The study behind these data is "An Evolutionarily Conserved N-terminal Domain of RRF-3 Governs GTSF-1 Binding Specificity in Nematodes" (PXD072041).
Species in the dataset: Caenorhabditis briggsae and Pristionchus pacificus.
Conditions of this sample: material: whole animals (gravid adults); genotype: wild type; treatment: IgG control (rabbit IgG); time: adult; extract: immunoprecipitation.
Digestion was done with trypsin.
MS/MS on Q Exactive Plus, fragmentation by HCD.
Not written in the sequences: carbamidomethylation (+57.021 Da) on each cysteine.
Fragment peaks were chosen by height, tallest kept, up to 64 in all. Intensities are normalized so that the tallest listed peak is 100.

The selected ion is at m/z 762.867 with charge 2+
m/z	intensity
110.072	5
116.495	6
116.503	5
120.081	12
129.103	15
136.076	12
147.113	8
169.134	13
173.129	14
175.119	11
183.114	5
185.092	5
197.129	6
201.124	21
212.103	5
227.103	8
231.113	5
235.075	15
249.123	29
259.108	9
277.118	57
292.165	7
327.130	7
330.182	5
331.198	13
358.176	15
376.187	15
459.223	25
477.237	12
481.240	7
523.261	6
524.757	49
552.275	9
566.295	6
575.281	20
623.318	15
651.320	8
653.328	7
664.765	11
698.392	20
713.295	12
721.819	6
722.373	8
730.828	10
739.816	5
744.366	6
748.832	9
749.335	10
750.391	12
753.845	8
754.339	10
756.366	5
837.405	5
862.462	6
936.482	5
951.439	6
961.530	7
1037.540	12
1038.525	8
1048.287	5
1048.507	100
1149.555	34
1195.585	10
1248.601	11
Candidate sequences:
1. EFVTPNDVAAGNYK - 0.90
Modifications: none | Chemical formula: C68H101N17O23 | Share of listed intensity explained: 61% | Bonds covered: 8 of 13 | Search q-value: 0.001 | Source protein: Plst-1 (WBGene00117179, A0A2A6BI66) | Protein's organism: Pristionchus pacificus | Observed mass: 1523.719 Da
Interpreted peaks: y10 at 1048.507, b2 at 277.118, y10++ at 524.757, y11 at 1149.555, a2 at 249.123, b4-H2O at 459.223, internal VT at 201.124, y11++ at 575.281, b3 at 376.187, y6 at 623.318, y1-H2O at 129.103, b3-H2O at 358.176, internal VT-CO at 173.129, immonium F at 120.081, b4 at 477.237, immonium Y at 136.076, b2-H2O at 259.108, y5 at 552.275, y1 at 147.113, y4 at 481.240, y2-H2O at 292.165, internal PND at 327.130, y8 at 837.405, internal PN at 212.103, internal VT-H2O at 183.114